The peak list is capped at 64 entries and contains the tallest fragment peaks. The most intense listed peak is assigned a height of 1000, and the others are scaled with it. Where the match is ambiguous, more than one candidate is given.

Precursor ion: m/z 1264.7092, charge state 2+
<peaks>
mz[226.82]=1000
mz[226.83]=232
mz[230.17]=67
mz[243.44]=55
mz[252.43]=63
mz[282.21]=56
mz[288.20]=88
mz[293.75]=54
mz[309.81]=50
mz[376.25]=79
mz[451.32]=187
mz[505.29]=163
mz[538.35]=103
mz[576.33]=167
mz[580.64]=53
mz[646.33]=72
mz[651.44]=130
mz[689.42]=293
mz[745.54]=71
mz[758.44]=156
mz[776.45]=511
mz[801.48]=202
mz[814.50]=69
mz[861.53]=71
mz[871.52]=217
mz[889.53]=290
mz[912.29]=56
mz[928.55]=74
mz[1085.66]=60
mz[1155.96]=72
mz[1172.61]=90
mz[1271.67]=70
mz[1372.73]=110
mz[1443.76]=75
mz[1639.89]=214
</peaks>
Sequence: [TMTpro]-AEALSLPVATVDENYLSK[TMTpro]
Match confidence: secure, 99%
Mass error: +0.3 ppm
Share of listed intensity explained: 59%
Bond coverage: 15 of 17
From protein: cysteine synthase (Bd1710, Q6MMC6)
Position in protein: 310-327
Species: Bdellovibrio bacteriovorus
Observed mass: 2527.404 Da
Matched peaks: y1 at 451.32; y2 at 538.35; y3 at 651.44; y4 at 814.50; y5 at 928.55; y7 at 1172.61; y8 at 1271.67; y9 at 1372.73; y10 at 1443.76; y12 at 1639.89; b1 at 376.25; b2 at 505.29; b3 at 576.33; b4 at 689.42; b5 at 776.45; b6 at 889.53; b8 at 1085.66; b5-H2O at 758.44; b6-H2O at 871.52; a6 at 861.53

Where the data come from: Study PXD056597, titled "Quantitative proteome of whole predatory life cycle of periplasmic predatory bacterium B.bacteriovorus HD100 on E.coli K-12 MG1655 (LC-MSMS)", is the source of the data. Species sampled: Bdellovibrio bacteriovorus HD100. The sample: strain: HD100 and K-12 MG1655; material: cell pellet; genotype: wild type; medium: Ca/HEPES buffer. Peptides were produced with trypsin as the protease. Mass spectrometer used: Orbitrap Fusion Lumos.